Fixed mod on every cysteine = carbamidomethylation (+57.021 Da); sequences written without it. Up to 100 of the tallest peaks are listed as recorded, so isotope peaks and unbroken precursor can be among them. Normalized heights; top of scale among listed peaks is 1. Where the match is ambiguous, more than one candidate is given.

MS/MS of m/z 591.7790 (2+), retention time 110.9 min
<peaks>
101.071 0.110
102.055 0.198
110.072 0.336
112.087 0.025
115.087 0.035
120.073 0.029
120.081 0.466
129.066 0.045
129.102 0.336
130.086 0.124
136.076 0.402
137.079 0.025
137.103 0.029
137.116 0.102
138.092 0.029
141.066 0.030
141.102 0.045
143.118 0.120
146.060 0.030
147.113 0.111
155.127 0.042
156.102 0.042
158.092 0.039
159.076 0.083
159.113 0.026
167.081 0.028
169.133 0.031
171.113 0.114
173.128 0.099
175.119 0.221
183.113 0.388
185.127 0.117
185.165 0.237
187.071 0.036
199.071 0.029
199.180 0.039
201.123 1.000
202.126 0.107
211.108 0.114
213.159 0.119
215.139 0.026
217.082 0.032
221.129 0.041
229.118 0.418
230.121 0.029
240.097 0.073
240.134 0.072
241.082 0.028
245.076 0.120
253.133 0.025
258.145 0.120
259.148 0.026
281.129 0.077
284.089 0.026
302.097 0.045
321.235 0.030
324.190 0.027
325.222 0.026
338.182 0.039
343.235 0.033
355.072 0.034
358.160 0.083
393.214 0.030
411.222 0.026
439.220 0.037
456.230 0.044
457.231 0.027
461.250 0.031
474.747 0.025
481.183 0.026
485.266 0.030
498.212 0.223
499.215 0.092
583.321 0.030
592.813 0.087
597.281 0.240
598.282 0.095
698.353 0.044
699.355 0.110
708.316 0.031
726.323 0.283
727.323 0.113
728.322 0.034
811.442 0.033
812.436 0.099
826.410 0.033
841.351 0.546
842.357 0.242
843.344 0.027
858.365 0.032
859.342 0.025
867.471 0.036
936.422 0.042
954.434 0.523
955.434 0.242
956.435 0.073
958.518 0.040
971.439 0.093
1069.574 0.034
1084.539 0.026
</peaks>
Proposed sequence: EVLDQ[Deamidated]VCYR (secure)
Modifications: deamidation on Q5 | Chemical formula: C50H79N13O18S | Calculated monoisotopic mass: 1181.5387 Da | Mass error: +4.0 ppm | Cleavages seen: 7 of 8 | Source protein: Splicing factor 3A subunit 1 (SF3A1, Q15459) | Protein positions: 238-246 | Taxon: Homo sapiens | Neutral mass: 1181.543 Da
Marked peaks:
mz,ion
175.119,y(1)
338.182,y(2)
498.212,y(3)
597.281,y(4)
726.323,y(5)
841.351,y(6)
954.434,y(7)
229.118,b(2)
158.092,y(1)-17
481.183,y(3)-17
936.422,y(7)-18
211.108,b(2)-18
324.190,b(3)-18
439.220,b(4)-18
102.055,a(1)
201.123,a(2)
185.165,internal VL-28
213.159,internal VL
217.082,internal DQ[Deamidated]-28
245.076,internal DQ[Deamidated]
358.160,internal LDQ[Deamidated]
457.231,internal VLDQ[Deamidated]
112.087,imm. R-17
136.076,imm. Y
137.079,imm. Y 13C
202.126,a(2) 13C
230.121,b(2) 13C
499.215,y(3) 13C
598.282,y(4) 13C
727.323,y(5) 13C
728.322,y(5) 13C2
842.357,y(6) 13C
955.434,y(7) 13C
956.435,y(7) 13C2

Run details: Species: Homo sapiens. The sample: material: formalin-fixed paraffin-embedded tumor tissue; clinical group: diffuse large B-cell lymphoma; mixed: patient tumor and super-SILAC cell line standard; extract: tryptic peptides, strong anion exchange fractionation. The sample was digested using trypsin. Spectra were acquired by HCD fragmentation.